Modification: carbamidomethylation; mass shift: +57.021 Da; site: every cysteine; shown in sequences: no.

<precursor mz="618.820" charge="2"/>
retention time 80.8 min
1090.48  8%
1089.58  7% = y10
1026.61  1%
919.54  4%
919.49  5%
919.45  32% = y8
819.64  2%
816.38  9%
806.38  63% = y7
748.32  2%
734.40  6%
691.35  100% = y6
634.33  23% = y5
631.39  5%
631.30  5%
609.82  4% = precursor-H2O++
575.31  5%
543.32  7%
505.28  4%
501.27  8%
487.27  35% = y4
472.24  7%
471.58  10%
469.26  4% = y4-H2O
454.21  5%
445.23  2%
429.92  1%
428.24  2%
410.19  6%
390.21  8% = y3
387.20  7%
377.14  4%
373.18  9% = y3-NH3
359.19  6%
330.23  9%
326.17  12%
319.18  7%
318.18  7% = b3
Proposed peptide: FGILDGFPNTR
Confidence in the match: 99%
Elemental formula: C57H85N15O16; Monoisotopic mass: 1235.6299 Da; Matched intensity: 66%; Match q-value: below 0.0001; Protein's organism: Schizosaccharomyces pombe; Stretches of unproven order: G2-I3, N9-R11

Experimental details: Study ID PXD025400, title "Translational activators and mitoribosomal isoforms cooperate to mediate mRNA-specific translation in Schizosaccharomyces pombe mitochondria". The sample was taken from Schizosaccharomyces pombe 927. Sample conditions: material: mitochondria; extract: anti-cMyc immunoprecipitate. The proteins underwent trypsin digestion. Spectrometer: timsTOF Pro.